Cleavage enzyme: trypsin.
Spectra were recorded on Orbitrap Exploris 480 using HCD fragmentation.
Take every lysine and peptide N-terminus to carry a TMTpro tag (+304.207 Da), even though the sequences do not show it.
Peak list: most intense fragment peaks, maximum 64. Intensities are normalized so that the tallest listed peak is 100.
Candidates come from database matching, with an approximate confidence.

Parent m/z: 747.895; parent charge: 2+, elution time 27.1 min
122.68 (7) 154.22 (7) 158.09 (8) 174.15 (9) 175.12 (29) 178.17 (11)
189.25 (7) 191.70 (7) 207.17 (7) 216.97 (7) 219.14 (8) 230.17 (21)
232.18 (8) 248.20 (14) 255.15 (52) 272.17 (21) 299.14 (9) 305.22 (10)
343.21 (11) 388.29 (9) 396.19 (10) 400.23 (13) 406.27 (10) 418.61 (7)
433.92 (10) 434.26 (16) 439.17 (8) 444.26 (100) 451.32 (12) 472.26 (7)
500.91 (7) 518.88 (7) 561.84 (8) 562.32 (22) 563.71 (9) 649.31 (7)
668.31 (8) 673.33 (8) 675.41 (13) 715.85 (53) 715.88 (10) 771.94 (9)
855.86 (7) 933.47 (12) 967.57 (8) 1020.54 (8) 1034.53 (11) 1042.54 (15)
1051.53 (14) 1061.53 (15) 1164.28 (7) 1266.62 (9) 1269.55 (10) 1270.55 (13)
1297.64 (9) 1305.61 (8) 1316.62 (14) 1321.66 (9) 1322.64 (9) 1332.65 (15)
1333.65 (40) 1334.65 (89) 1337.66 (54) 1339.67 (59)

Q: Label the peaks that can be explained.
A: 158.09 y1-NH3 | 175.12 y1 | 255.15 y2-NH3 | 272.17 y2 | 305.22 whole tag | 343.21 y3 | 406.27 a1 | 434.26 b1 | 444.26 y4 | 562.32 b2 | 675.41 b3 | 933.47 y9 | 1051.53 b7 | 1061.53 y10

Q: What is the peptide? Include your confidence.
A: EQLSSSDTAPR, very high, 99%

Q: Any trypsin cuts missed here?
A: Missed cleavages: none.

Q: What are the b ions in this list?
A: b1, b2, b3 and b7.